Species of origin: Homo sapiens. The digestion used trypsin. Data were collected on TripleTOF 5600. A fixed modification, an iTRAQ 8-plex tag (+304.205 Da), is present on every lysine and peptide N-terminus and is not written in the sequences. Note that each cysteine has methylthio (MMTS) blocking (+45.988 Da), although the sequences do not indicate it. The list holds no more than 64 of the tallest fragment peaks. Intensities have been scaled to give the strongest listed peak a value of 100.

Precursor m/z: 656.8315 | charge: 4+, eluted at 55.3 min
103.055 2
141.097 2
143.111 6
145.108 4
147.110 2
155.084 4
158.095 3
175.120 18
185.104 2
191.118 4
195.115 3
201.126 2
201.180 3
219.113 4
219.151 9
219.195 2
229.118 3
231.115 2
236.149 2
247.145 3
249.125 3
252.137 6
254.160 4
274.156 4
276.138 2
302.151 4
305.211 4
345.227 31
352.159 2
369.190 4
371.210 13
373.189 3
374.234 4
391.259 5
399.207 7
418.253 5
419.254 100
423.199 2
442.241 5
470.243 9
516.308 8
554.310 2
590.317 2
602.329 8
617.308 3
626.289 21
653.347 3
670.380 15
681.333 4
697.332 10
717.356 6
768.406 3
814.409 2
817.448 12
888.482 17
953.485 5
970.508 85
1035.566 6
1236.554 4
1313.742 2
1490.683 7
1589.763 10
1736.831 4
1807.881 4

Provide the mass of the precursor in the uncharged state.
2623.297 Da, obtained as 4 × (m/z − 1.00728).

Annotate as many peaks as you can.
internal-PG	155.084
y1-NH3	158.095
y1	175.120
internal-FA-CO	191.118
internal-PP	195.115
internal-VE-CO	201.126
internal-FA	219.113
internal-FV-CO	219.151
internal-VE	229.118
internal-FV	247.145
internal-PPG	252.137
internal-PR	254.160
internal-GFA	276.138
internal-PGF	302.151
y3	345.227
internal-DPR	369.190
internal-PGFA	373.189
a1	391.259
internal-PPGF	399.207
b1	419.254
y4-H2O	442.241
internal-PPGFA	470.243
b2	516.308
y6	602.329
internal-PPGFAF	617.308
internal-PRDAAD	626.289
b4-NH3	653.347
b4	670.380
y12(2+)	681.333
y7	717.356
b5	817.448
b6	888.482
y9-NH3	953.485
y9	970.508
b7	1035.566
y13	1490.683
y14	1589.763
y15	1736.831
y16	1807.881

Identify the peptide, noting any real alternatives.
NPPGFAFVEFEDPRDAADAVR
Confidence in the match: 0.99

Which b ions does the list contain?
b1, b2, b4, b5, b6 and b7.